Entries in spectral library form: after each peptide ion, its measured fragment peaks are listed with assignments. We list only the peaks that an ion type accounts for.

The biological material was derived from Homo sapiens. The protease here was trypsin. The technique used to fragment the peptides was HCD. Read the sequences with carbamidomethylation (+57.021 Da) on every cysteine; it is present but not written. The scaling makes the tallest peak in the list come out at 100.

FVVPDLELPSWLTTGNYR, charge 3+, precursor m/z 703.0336
-----
1195.596|21 y10 13C
1194.599|21 y10
1010.523|17 y8
824.429|55 y7
800.418|17 b7
711.345|100 y6
610.297|34 y5
568.297|31 int. PDLEL
509.251|32 y4
455.218|23 int. PDLE
247.145|51 b2
219.149|73 a2
213.087|30 int. PD
175.120|22 y1
159.091|80 imm W
136.076|20 imm Y
120.081|45 imm F
-----
How sure: 99%

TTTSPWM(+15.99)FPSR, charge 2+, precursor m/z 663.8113
-----
1124.518|44 y9
1060.527|54 y9-CH4SO
1023.482|49 y8
959.469|32 y8-CH4SO
936.434|100 y7
839.395|30 y6
775.393|31 y6-CH4SO
653.306|32 y5
506.272|39 y4
468.723|80 y7++
359.200|36 y3
286.137|44 b3-H2O
203.103|41 b2
185.092|74 b2-H2O
175.121|93 y1
159.092|58 imm W
120.081|49 imm F
-----
How sure: 98%

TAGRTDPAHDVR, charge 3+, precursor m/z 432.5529
-----
770.390|9 b8
694.373|7 y6
602.288|85 b6
597.803|13 y11++
597.312|23 y5
562.285|11 y10++
526.267|33 y4
430.204|11 int. GRTD
389.213|24 y3
347.688|12 y6++
299.161|11 y5++
274.188|100 y2
263.641|30 y4++
209.103|7 int. AH
175.119|44 y1
173.092|9 b2
158.093|6 y1-NH3
145.098|28 a2
110.071|85 imm H
-----
How sure: 99%

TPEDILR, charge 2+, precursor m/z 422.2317
-----
742.405|34 y6
645.355|100 y5
627.344|15 y5-H2O
516.314|63 y4
455.213|7 int. PEDI
401.287|33 y3
371.707|75 y6++
342.130|9 int. PED
288.204|11 y2
271.174|7 y2-NH3
227.104|11 int. PE
199.107|35 b2
175.119|36 y1
171.113|28 a2
-----
How sure: 99%

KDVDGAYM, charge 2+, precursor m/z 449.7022
-----
749.351|3 b7
586.283|19 b6
568.273|5 b6-H2O
558.291|6 a6
515.243|5 b5
458.230|5 b4
343.199|3 b3
313.117|6 y2
272.125|3 int. VDG
244.130|12 b2
244.094|4 int. DGA
226.119|4 b2-H2O
215.104|3 int. DV
187.108|2 int. DV-CO
173.056|2 int. DG
150.058|53 y1
136.076|100 imm Y
129.066|3 int. GA
-----
How sure: 99%

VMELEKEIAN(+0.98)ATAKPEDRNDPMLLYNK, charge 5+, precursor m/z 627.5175
-----
1081.526|5 y19++
902.448|6 y15++
878.481|25 y7
867.438|7 y14++ 13C
866.942|5 y14++
859.423|6 b7
844.766|4 y22+++
802.891|30 y13++
794.379|5 y13-NH3++
721.351|6 y19+++
689.847|5 y11++
650.379|5 y5
537.305|10 y4
500.269|5 int. ELEK
424.220|18 y3
360.159|5 b3
261.156|22 y2
244.131|7 y2-NH3
231.117|10 b2
203.121|58 a2
147.113|15 y1
136.076|32 imm Y
130.087|10 y1-NH3
129.102|100 y1-H2O
-----
How sure: 90%